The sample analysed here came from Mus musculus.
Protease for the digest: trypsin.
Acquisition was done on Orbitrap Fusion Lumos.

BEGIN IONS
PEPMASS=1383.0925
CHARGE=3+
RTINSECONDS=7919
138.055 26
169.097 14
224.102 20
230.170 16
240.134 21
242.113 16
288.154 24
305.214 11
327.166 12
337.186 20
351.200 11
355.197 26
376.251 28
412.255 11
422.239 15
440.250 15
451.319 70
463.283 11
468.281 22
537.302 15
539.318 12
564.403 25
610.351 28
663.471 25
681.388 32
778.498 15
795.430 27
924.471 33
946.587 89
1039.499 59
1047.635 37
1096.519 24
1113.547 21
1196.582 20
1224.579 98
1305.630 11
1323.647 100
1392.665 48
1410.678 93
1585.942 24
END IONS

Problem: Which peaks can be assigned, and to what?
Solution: 451.319 [y1 +K[+304.2071]], 564.403 [y2 +I], 663.471 [y3 +V], 778.498 [y4 +D], 946.587 [y6 +PA], 1047.635 [y7 +T], 1585.942 [y13], 376.251 [b1 +[+304.2071]-A], 463.283 [b2 +S], 610.351 [b3 +F], 681.388 [b4 +A], 795.430 [b5 +N], 924.471 [b6 +E], 1039.499 [b7 +D], 1096.519 [b8 +G], 1224.579 [b9 +Q], 1323.647 [b10 +V], 1410.678 [b11 +S], 1305.630 [b10-H2O], 1392.665 [b11-H2O], 1196.582 [a9], 169.097 [int. PA], 224.102 [int. SPG-H2O], 240.134 [int. PAA], 242.113 [int. SPG], 327.166 [int. PAAS], 355.197 [int. PGSL], 440.250 [int. PAASL], 468.281 [int. PGSLL], 539.318 [int. PAASLV], 305.214 [tag ion]

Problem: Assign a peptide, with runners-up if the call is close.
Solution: [+304.2071]-ASFANEDGQVSPGSLLLAGAIAGMPAASLVTPADVIK[+304.2071]
Confidence in the match: very high
Next best: none

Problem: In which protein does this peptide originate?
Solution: Electrogenic aspartate/glutamate antiporter SLC25A13, mitochondrial (Slc25a13, Q9QXX4), residues 510 to 546.

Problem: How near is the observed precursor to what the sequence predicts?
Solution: The theoretical m/z is 1383.0917, which gives an error of +0.6 ppm.

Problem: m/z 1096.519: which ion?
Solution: The annotation at m/z 1096.519 is b8, which stands for the first 8 residues (ASFANEDG), charge 1+.